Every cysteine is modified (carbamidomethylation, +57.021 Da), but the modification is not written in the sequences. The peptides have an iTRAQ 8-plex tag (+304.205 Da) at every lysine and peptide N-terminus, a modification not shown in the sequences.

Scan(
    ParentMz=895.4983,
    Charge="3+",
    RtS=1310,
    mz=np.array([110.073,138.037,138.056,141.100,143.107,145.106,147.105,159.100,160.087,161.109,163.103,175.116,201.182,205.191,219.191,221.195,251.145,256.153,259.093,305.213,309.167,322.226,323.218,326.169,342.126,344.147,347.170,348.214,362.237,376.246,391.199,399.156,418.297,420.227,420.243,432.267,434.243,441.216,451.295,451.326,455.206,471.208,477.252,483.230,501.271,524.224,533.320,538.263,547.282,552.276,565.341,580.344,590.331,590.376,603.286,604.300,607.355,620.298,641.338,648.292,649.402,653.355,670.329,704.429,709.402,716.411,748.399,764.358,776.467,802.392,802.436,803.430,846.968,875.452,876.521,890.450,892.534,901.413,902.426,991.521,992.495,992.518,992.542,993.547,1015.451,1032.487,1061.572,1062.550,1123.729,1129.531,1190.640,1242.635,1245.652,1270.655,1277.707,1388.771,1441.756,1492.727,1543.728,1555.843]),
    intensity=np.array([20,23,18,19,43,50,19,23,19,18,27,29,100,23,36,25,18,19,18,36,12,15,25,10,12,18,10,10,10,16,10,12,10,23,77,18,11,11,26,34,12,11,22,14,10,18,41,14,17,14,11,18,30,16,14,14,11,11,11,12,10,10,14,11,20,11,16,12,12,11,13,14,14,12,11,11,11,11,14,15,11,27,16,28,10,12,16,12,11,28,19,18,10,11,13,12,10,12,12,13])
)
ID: DLGPDEESLKPWEEK
Certainty: 0.90
Modified residues: only the fixed ones; Chemical formula: C99[13C]21H190N27[15N]3O38; Monoisotopic mass: 2683.4473 Da; Error: +9.6 ppm; Explained intensity: 16%; Bonds covered: 6 of 14; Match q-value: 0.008; Order taken from the database: G3-D5, E6-K10, P11-W12
Explained peaks:
305.213: intact tag
420.243: b1
451.326: y1
533.320: b2
709.402: y3
802.436: b5
846.968: b10++
992.542: y5
1129.531: b8-H2O
1242.635: b9-H2O

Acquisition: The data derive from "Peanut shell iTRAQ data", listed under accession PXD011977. The sample derives from Arachis hypogaea. Experimental condition: run type: fraction series; material: shell; extract: high-pH reversed-phase peptide fraction; itraq channels: mixed treatment conditions. Proteins were digested with trypsin. Measured on TripleTOF 5600.